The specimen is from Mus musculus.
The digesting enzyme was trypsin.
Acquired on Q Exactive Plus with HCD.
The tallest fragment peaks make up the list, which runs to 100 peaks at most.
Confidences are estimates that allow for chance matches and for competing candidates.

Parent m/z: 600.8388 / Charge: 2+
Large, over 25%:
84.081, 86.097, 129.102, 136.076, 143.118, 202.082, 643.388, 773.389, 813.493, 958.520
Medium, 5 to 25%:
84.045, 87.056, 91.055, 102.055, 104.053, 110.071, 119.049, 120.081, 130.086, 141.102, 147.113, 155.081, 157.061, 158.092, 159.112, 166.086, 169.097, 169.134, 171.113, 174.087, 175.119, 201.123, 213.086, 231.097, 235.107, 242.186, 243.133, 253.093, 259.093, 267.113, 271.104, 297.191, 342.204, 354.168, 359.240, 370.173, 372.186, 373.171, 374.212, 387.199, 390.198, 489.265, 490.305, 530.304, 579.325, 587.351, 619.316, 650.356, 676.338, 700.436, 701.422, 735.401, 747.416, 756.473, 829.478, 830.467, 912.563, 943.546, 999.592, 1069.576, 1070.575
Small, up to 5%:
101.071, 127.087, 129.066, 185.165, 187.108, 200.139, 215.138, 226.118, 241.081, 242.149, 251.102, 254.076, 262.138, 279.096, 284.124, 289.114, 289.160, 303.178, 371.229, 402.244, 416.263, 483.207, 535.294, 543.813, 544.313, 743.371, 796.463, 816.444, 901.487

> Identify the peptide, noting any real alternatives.
NSSVGLIQLNR (prob. 0.99)

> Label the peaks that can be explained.
86.10: imm. L/I
813.49: y7
643.39: y5
202.08: b2
271.10: b3-H2O
175.12: y1
912.56: y8
999.59: y9
530.30: y4
174.09: a2
84.05: imm. Q-NH3
756.47: y6
87.06: a1
370.17: b4-H2O
158.09: y1-NH3
544.31: y10^2 M+1
402.24: y3
543.81: y10^2
101.07: imm. Q
289.16: y2
796.46: y7-NH3
289.11: b3

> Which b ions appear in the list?
b2 and b3.

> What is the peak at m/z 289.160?
m/z 289.160 is labelled y2, which refers to the last 2 residues (NR), charge 1+.

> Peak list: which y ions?
y1, y2, y3, y4, y5, y6, y7, y8, y9 and y10.